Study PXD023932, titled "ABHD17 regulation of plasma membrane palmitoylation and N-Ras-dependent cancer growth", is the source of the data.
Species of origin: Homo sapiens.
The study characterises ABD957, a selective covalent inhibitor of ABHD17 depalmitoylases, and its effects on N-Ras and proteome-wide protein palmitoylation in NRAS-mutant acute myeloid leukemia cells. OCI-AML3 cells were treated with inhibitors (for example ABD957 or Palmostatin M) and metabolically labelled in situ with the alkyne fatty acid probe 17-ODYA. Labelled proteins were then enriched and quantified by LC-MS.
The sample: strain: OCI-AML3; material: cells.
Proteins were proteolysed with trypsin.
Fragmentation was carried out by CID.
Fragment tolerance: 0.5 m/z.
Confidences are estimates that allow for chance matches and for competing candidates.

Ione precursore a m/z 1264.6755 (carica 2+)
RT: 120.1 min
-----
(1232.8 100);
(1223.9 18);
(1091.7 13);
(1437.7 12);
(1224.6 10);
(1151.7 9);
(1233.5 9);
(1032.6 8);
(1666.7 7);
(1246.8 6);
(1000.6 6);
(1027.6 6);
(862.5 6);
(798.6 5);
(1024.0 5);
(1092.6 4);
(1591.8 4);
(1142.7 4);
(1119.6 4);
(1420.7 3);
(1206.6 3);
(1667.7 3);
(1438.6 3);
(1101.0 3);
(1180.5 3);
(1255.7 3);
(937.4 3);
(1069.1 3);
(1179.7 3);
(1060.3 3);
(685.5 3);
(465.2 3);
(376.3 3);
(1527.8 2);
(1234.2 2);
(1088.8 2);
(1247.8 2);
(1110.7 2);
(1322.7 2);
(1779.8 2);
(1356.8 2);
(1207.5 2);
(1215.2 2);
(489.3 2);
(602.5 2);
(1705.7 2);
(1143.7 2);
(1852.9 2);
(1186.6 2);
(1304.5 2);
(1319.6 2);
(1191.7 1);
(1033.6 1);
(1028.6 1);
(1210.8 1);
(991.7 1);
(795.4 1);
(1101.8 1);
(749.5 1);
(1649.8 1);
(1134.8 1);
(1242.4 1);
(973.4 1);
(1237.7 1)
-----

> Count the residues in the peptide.
Residues: 20.

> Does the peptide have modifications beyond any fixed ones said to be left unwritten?
Yes, oxidation on M17 and a TMT 6/10/11-plex tag on K20.

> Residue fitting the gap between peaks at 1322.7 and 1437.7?
The interval measures 115.0 and matches aspartate (D), residue mass 115.0.

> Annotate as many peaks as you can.
376.3 y1 | 465.2 b4 | 489.3 y2 | 602.5 y3 | 749.5 y4 | 862.5 y5 | 937.4 b8 | 1032.6 y16^2 | 1091.7 y7 | 1092.6 y7+i | 1101.0 y17^2 | 1142.7 y18-18^2 | 1151.7 y18^2 | 1206.6 y8 | 1207.5 y8+i | 1255.7 precursor-18^2 | 1322.7 b12 | 1437.7 b13 | 1438.6 b13+i | 1591.8 y12 | 1666.7 b15 | 1667.7 b15+i | 1779.8 b16

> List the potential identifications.
IITHPNFNGNTLDNDIM[+15.9949]LIK[+229.1629] (prob. 0.99)

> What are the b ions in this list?
b4, b8, b12, b13, b15 and b16.

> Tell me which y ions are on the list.
y1, y2, y3, y4, y5, y7, y8, y12, y16, y17 and y18.

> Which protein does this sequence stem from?
Trypsin (P00761, Sus scrofa), residues 78 to 97.